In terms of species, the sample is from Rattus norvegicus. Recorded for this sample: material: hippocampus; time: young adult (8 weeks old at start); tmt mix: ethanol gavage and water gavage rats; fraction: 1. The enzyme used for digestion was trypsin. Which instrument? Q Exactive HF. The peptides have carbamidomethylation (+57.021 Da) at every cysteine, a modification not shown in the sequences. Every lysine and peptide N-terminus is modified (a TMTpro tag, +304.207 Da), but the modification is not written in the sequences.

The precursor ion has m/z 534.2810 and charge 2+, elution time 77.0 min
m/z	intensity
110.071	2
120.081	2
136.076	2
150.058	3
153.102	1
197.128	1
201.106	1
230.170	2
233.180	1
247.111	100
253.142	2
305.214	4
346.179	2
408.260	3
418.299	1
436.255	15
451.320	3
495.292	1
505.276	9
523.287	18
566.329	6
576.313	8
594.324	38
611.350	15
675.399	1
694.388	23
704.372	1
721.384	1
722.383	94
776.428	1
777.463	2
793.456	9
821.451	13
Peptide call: MSAQVPM
Estimated confidence: almost certain
Modified residues: only the fixed ones; Precursor mass error: -0.1 ppm; Matched intensity: 90%; Backbone bonds with an ion: 6 of 6; Neutral mass: 1066.547 Da; Order taken from the database: none
Peak labels: y2 = 247.111; b4 = 722.383; b3 = 594.324; a4 = 694.388; b2 = 523.287; b1 = 436.255; b5 = 821.451; a5 = 793.456; b2-H2O = 505.276; b3-H2O = 576.313; a3 = 566.329; intact tag = 305.214; a1 = 408.260; y1 = 150.058; y3 = 346.179; b4-H2O = 704.372; VP internal = 197.128; a2 = 495.292